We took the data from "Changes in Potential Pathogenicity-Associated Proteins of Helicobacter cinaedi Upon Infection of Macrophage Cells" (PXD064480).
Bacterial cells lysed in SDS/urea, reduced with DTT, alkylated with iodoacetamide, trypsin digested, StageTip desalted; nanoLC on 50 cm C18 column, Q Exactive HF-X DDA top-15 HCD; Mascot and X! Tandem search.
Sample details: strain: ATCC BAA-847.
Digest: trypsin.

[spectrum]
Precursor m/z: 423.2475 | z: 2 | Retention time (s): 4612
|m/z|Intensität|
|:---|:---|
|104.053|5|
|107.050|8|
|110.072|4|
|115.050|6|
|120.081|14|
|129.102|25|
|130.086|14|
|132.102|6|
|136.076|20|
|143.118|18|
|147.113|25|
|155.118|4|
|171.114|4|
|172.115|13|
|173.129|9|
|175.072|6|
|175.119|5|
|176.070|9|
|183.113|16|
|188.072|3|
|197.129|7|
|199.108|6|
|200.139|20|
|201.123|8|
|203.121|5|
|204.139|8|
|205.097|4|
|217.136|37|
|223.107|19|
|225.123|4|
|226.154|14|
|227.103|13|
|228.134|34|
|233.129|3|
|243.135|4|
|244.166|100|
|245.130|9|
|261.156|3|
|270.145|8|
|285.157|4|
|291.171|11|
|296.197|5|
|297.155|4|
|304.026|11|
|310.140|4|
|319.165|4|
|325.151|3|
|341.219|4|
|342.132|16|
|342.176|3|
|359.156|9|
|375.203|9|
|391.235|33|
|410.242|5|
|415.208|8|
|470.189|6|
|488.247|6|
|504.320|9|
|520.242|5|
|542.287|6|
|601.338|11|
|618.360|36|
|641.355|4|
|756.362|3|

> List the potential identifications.
GGLNIFPK
Probability: 0.99

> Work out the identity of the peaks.
115.05 → b2
120.08 → imm(F)
129.10 → y1-18
130.09 → y1-17
143.12 → internal GL-28
147.11 → y1
171.11 → internal GL
200.14 → a3
226.15 → y2-18
228.13 → b3
244.17 → y2
245.13 → internal FP
285.16 → internal GLN
325.15 → b4-17
341.22 → internal LNI
342.18 → b4
375.20 → internal NIF
391.24 → y3
504.32 → y4
601.34 → y5-17
618.36 → y5

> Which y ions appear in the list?
y1, y2, y3, y4 and y5.

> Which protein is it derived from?
Tol-Pal system beta propeller repeat protein TolB (tolB, A0AAI8MJC0), residues 184 to 191.

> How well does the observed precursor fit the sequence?
By calculation the m/z is 423.2476, which means an error of -0.3 ppm.

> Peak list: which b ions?
b2, b3 and b4.